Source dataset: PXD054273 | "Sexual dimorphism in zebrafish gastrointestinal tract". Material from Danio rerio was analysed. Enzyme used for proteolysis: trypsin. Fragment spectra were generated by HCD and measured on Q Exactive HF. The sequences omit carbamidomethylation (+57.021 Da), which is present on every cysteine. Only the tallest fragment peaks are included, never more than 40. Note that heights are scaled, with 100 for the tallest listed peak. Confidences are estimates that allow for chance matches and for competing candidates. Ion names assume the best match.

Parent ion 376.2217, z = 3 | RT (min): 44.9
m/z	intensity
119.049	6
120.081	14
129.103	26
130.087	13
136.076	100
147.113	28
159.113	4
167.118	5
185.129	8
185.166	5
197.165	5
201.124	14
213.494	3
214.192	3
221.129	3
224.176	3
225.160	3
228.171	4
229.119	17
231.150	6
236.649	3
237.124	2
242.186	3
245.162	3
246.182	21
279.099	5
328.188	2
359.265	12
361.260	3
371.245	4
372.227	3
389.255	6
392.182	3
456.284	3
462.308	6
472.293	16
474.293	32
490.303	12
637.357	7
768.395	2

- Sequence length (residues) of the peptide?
  It contains 9 residues.

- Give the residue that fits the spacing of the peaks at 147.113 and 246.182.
  Between the peaks lies a gap of 99.069, matching valine (V), for which the residue mass is 99.068.

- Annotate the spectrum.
  y1	147.113
y2	246.182
y3	359.265
y4	474.293
y5	637.357
b2	242.186
b3	389.255
b4	490.303
b6	768.395
y1-18	129.103
y1-17	130.087
y2-18	228.171
y4-18	456.284
b2-18	224.176
b2-17	225.160
b3-18	371.245
b3-17	372.227
b4-18	472.293
b4-18^2+	236.649
a2	214.192
a3	361.260
a4	462.308
int(DL-28)	201.124
int(DL)	229.119
int(YD)	279.099
int(DLV)	328.188
int(YDL)	392.182
Imm-F	120.081
Imm-Y	136.076

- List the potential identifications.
  KIFTYDLVK
Probability: 0.99
Lower-ranked matches: none close

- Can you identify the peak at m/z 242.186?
  m/z 242.186, ion b2, the first 2 residues (KI), charge 1+.

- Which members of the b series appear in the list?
  b2, b3, b4 and b6.